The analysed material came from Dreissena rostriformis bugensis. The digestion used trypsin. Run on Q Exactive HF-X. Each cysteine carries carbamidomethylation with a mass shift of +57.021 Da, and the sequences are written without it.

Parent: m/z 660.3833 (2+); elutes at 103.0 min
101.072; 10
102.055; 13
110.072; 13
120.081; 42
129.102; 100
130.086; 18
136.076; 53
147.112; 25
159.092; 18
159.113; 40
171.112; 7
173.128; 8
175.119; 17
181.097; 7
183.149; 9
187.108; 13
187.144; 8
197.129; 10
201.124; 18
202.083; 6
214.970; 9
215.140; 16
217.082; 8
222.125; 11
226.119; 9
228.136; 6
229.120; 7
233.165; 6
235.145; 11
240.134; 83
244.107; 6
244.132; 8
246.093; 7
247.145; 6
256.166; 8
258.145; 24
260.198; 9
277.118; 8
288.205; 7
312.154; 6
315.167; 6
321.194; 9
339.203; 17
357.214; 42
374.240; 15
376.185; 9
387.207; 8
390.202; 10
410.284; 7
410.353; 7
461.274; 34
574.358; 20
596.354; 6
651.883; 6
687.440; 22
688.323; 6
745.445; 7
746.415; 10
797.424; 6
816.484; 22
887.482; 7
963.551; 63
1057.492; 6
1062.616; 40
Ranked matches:
#1 EKVFELLSNLK	99%
Modifications: none
Chemical formula: C61H102N14O18
Calculated mass: 1318.7497 Da
Explained intensity: 63%
Neutral mass: 1318.752 Da
Order not fixed by the main ion series: E1-K2
Peak annotations: 102.055 a1, 120.081 imm(F), 129.102 y1-H2O, 130.086 y1-NH3, 147.112 y1, 173.128 LS-CO internal, 201.124 LS internal, 202.083 SN internal, 228.136 NL internal, 240.134 b2-H2O, 247.145 VF internal, 258.145 b2, 260.198 y2, 277.118 FE internal, 315.167 LSN internal, 339.203 b3-H2O, 357.214 b3, 374.240 y3, 376.185 VFE internal, 390.202 FEL internal, 461.274 y4, 574.358 y5, 687.440 y6, 746.415 b6, 816.484 y7, 963.551 y8, 1062.616 y9